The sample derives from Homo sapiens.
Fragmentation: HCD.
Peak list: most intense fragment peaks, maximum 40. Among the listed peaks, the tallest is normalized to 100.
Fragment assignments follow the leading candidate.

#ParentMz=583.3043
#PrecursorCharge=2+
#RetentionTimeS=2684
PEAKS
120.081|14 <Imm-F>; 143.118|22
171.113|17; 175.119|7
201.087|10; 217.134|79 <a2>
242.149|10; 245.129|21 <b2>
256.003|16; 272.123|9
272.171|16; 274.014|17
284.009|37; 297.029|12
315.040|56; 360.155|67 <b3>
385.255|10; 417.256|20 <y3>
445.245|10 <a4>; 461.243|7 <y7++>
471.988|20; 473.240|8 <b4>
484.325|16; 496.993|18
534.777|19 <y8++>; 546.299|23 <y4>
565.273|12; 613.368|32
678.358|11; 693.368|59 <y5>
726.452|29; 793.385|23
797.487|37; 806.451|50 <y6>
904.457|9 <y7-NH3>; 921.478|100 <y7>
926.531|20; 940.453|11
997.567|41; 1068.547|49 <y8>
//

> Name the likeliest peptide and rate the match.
{"PFDLFENRK": "high, 99%"}

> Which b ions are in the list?
b2, b3 and b4.

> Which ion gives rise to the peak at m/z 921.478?
m/z 921.478 corresponds to y7, i.e. the last 7 residues (DLFENRK), charge 1+.

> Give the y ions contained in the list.
y3, y4, y5, y6, y7 and y8.